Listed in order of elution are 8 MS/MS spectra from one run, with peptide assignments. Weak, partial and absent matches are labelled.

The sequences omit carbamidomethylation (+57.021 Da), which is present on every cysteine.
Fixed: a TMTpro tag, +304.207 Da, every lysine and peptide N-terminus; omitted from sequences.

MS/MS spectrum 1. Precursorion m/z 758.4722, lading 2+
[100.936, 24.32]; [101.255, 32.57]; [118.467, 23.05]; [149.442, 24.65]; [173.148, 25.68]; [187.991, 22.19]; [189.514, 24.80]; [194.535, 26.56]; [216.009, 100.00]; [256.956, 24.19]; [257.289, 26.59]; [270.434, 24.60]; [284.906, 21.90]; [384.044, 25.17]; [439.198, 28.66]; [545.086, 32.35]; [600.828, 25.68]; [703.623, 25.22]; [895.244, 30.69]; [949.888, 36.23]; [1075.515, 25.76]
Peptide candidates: none found

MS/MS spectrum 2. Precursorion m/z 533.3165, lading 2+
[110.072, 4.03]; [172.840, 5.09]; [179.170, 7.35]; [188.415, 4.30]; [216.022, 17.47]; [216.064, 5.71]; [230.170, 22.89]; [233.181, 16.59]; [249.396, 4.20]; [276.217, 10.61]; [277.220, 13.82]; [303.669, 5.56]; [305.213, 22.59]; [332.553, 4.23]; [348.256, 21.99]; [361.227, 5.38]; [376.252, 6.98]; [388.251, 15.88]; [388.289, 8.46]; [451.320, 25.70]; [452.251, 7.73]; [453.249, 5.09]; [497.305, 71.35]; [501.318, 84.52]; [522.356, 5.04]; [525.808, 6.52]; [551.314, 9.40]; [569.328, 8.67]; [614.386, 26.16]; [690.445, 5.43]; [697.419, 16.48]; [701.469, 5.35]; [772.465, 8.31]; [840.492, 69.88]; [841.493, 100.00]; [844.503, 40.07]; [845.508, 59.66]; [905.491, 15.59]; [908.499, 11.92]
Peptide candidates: none found

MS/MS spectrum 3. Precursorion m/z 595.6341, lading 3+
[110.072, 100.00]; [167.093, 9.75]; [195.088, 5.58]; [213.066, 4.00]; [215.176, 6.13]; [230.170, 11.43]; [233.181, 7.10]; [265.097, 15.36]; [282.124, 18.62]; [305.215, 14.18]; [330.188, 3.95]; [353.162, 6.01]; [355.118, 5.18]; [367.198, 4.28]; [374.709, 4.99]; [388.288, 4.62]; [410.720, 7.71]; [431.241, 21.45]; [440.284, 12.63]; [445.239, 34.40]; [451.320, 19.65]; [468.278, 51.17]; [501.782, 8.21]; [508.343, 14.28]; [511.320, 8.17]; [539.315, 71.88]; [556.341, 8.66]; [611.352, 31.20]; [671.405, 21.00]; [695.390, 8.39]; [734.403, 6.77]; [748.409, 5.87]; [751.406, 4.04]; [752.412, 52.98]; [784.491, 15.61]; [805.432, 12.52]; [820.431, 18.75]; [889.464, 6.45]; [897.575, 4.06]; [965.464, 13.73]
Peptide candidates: not identified

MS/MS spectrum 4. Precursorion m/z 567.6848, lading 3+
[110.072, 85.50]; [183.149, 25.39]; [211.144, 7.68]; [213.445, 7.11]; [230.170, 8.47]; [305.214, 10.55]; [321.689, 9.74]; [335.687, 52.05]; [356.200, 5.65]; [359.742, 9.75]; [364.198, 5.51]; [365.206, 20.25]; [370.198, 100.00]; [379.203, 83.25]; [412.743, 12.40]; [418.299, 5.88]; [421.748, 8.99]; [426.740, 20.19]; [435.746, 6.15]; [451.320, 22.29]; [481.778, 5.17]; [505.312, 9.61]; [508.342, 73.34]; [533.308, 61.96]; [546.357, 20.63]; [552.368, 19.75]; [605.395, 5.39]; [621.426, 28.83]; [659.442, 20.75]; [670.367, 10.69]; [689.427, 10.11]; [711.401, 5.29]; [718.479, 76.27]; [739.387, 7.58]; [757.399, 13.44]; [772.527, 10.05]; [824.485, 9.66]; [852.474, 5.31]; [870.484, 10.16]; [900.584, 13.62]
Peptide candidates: not identified

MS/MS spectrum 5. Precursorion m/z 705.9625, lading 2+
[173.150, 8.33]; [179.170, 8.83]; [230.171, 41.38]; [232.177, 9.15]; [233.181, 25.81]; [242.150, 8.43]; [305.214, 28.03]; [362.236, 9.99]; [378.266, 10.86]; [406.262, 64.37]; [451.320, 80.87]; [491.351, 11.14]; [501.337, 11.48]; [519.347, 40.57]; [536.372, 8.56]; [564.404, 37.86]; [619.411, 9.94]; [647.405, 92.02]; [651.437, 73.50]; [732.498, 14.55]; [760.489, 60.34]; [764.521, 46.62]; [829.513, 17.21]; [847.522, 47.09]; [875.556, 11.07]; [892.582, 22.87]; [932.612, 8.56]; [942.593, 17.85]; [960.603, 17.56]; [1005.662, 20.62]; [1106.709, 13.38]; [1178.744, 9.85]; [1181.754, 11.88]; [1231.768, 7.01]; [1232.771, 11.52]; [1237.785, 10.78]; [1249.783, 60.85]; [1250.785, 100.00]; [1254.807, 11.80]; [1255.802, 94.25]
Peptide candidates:
1. TIQLSIK [75%]
2. something unlisted [25%]
Assigned peaks:
internal IQ: 242.150
whole tag: 305.214
a1: 378.266
b1: 406.262
y1: 451.320
a2: 491.351
b2-18: 501.337
b2: 519.347
y2: 564.404
a3: 619.411
b3: 647.405
y3: 651.437
a4: 732.498
b4: 760.489
y4: 764.521
b5-18: 829.513
b5: 847.522
y5-17: 875.556
y5: 892.582
a6: 932.612
b6-18: 942.593
b6: 960.603
y6: 1005.662

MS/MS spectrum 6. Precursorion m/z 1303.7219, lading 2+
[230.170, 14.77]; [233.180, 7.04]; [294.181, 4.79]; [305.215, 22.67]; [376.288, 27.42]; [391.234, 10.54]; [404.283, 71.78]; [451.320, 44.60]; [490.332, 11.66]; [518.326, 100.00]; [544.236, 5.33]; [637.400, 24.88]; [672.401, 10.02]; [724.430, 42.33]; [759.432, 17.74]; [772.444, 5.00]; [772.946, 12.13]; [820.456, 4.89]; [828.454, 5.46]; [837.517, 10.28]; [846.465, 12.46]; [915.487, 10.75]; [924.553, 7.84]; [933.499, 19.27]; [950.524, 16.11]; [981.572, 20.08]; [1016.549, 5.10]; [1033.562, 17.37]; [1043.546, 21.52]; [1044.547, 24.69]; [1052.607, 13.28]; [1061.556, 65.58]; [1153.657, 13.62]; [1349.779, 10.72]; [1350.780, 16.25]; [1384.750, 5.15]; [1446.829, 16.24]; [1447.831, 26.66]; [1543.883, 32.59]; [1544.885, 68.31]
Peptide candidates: none found

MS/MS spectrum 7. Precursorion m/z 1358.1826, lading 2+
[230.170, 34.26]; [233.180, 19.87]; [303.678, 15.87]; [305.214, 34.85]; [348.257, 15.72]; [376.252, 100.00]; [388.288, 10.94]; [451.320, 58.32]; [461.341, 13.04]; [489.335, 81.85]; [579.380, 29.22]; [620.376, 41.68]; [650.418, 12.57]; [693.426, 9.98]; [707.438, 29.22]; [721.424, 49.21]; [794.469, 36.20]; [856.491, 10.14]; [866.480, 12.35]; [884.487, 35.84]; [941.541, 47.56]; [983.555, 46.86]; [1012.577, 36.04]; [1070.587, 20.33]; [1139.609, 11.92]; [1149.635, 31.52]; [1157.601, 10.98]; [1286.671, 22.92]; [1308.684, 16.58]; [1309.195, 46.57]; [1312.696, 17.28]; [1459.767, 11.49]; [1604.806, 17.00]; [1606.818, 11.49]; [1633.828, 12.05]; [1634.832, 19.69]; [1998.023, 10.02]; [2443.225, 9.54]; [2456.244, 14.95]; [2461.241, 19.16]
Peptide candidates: unassigned

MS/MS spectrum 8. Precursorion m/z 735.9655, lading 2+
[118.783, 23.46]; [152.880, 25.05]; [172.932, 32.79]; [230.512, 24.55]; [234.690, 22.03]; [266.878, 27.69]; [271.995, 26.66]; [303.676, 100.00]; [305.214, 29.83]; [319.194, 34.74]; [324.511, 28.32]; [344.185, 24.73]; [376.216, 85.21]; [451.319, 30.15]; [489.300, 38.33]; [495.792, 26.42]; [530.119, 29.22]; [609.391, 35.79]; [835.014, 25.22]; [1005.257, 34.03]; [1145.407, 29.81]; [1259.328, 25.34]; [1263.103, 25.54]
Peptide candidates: unassigned

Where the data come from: This sample is of Homo sapiens origin. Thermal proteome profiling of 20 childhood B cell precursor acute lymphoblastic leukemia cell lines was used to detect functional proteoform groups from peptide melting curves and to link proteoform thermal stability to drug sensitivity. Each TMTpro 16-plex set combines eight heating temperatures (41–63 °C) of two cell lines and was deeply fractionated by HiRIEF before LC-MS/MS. Sample details: material: cells; health: childhood B cell precursor acute lymphoblastic leukemia; extract: soluble protein after heat treatment; fraction: 56. Proteins were digested with trypsin. Fragmentation by HCD; spectra measured on Q Exactive HF.